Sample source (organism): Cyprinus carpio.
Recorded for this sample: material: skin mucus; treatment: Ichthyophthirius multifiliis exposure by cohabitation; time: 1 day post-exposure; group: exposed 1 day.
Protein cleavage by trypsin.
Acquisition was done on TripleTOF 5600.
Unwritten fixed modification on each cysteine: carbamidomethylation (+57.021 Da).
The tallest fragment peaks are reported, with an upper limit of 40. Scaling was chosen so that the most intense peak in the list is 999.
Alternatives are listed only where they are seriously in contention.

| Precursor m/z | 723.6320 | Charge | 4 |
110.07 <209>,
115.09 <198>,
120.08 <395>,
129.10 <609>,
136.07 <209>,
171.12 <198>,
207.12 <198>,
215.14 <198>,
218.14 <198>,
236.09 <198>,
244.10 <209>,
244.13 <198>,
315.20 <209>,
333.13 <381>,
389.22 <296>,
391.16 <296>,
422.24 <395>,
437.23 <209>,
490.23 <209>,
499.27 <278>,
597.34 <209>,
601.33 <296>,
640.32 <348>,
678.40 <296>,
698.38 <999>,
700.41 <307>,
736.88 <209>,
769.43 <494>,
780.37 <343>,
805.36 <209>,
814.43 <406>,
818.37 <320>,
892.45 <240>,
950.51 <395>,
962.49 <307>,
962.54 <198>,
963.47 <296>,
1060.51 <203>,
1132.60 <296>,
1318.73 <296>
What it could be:
1. AVPKPNVDELSALDALAGDFVAPAQSAPK, 60%
Explained peaks: 315.20 (y3), 601.33 (y6), 698.38 (y7), 769.43 (y8), 950.51 (b9), 129.10 (y1-H2O), 499.27 (y10-H2O++), 1132.60 (b11-H2O), 391.16 (int. AGDF), 120.08 (immonium F)